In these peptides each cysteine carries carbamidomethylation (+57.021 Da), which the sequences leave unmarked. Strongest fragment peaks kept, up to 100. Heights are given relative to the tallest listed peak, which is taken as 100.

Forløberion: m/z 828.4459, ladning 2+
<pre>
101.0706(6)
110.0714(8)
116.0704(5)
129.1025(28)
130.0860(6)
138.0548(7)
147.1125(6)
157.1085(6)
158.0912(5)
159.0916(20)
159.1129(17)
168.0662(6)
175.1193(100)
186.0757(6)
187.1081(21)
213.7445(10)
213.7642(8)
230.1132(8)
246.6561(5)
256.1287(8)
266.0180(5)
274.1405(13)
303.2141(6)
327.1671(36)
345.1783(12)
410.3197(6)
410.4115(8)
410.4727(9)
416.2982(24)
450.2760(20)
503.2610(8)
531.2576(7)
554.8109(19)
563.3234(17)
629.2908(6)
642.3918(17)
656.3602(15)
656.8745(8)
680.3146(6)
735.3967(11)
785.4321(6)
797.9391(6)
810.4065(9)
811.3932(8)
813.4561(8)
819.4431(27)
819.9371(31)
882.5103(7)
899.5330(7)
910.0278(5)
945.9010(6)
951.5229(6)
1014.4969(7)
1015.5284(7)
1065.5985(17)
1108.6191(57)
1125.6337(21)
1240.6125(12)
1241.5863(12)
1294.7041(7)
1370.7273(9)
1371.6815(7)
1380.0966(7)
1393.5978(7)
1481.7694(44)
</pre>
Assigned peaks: 175.1193: y1 | 303.2141: y2 | 416.2982: y3 | 642.3918: y5 | 899.5330: y7 | 450.2760: y7^2+ | 1125.6337: y9 | 563.3234: y9^2+ | 656.3602: y10^2+ | 735.3967: y12^2+ | 187.1081: b2 | 274.1405: b3 | 345.1783: b4 | 531.2576: b5 | 1014.4969: b9 | 1240.6125: b11 | 1481.7694: b13 | 157.1085: y1-H2O | 158.0912: y1-NH3 | 882.5103: y7-NH3 | 1108.6191: y9-NH3 | 554.8109: y9-NH3^2+ | 1294.7041: y10-NH3 | 256.1287: b3-H2O | 327.1671: b4-H2O | 159.1129: a2 | 503.2610: a5 | 819.4431: prec-H2O^2+ | 819.9371: prec-NH3^2+ | 159.0916: immonium W
Peptide: SVSAWPETRPEIKR
Estimated probability: 99%
PTMs: none | Calculated monoisotopic mass: 1654.8791 Da | Precursor mass error: -1.1 ppm | Cleavages seen: 9 of 13 | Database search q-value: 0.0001 | Protein: Peptidase M20 dimerisation domain-containing protein (DPMN_000796, A0A9D4RS62) | Position in protein: 27-40 | Observed mass: 1654.877 Da

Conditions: The sample derives from Dreissena rostriformis bugensis. Experimental condition: material: digestive gland. Digest: trypsin. The mass spectrometer was Q Exactive HF-X.